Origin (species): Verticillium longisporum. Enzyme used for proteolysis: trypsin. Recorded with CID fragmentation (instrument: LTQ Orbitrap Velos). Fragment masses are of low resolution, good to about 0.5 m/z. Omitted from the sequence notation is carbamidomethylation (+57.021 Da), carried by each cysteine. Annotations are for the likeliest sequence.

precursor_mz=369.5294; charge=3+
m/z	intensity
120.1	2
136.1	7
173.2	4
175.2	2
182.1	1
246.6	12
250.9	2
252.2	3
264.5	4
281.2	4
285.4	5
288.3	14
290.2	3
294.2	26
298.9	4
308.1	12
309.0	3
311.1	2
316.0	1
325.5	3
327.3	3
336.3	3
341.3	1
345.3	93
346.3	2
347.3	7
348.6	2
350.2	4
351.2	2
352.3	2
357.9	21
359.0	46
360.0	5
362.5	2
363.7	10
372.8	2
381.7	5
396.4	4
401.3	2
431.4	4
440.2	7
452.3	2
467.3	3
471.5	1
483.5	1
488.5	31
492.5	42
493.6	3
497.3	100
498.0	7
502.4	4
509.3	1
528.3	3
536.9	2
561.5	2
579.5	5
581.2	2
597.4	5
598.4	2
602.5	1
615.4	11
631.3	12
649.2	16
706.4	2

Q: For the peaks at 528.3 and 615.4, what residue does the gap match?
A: The gap equals 87.1 and corresponds to serine (S), which has a residue mass of 87.0.

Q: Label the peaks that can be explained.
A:
288.3,y_2
345.3,y_3
492.5,y_4
246.6,y_4^2
579.5,y_5
294.2,y_7^3
497.3,y_8^2
528.3,b_4
615.4,b_5
308.1,b_5^2
327.3,y_3-H2O
488.5,y_8-H2O^2
347.3,b_3-H2O
597.4,b_5-H2O
363.7,parent-H2O^3
136.1,Y immonium
493.6,y_4 isotope
598.4,b_5-H2O isotope

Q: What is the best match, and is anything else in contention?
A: INHYSFGIR (0.99)